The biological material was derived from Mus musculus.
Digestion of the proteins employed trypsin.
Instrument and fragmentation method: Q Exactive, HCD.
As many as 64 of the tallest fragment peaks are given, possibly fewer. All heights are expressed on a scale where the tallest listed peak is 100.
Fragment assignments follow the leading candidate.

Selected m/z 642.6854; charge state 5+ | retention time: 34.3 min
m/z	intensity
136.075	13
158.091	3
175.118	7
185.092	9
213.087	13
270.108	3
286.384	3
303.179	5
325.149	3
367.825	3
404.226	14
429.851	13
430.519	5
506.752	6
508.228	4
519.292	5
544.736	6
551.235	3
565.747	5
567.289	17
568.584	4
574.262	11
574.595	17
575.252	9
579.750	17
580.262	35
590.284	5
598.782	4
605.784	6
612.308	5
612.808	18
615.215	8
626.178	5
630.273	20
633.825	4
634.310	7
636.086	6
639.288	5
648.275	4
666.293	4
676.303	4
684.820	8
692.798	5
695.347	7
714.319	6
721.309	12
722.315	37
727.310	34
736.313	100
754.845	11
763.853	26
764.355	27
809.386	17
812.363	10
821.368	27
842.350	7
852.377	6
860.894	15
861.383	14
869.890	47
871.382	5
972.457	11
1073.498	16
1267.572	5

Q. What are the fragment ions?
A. 736.313 is b13 2+, 869.890 is y15 2+, 580.262 is y15 3+, 727.310 is b13-H2O 2+, 821.368 is y14 2+, 764.355 is y13 2+ isotope, 763.853 is y13 2+, 567.289 is y4, 579.750 is b10 2+, 809.386 is y6, 1073.498 is y8, 860.894 is y15-H2O 2+, 861.383 is y15-NH3 2+, 404.226 is y3, 429.851 is b11 3+, 136.075 is Y immonium, 213.087 is int PD, 754.845 is y13-H2O 2+, 972.457 is y7, 812.363 is y14-H2O 2+, 185.092 is int PS, 684.820 is y11 2+, 175.118 is y1, 842.350 is b15 2+, 695.347 is y5, 605.784 is y9 2+, 303.179 is y2, 1267.572 is y10, 639.288 is parent-NH3 5+, 692.798 is b12 2+, 676.303 is y11-NH3 2+, 648.275 is b18 3+, 270.108 is int PDG, 158.091 is y1-NH3

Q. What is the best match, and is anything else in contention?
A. C(+57.02)DNC(+57.02)RRPGAAEPSPDGTTGHTYNQYTQR (99%)

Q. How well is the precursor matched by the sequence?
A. Error +3.3 ppm vs. calculated m/z 642.6833.

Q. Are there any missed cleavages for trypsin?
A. 1 found, after R5.